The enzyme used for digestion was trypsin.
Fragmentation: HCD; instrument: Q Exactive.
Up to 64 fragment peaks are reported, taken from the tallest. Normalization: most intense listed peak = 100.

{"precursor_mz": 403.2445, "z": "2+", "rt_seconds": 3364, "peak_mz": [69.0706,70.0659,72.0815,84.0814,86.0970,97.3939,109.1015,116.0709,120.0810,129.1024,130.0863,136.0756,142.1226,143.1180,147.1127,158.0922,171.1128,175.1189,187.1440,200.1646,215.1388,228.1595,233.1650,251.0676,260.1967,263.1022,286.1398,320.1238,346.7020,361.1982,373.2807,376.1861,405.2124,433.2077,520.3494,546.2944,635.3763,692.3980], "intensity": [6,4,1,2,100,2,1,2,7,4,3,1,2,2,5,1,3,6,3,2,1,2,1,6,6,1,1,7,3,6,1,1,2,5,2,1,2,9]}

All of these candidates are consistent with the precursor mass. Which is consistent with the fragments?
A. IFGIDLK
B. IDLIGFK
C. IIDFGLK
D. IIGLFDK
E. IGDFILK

E

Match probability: 0.99
Interpreted peaks:
* 84.0814 = imm K-NH3
* 86.0970 = imm L/I
* 120.0810 = imm F
* 129.1024 = y1-H2O
* 130.0863 = y1-NH3
* 143.1180 = a2
* 147.1127 = y1
* 171.1128 = b2
* 260.1967 = y2
* 263.1022 = int DF
* 286.1398 = b3
* 320.1238 = int GDF
* 346.7020 = y6++
* 373.2807 = y3
* 376.1861 = int DFI
* 405.2124 = a4
* 433.2077 = b4
* 520.3494 = y4
* 546.2944 = b5
* 635.3763 = y5
* 692.3980 = y6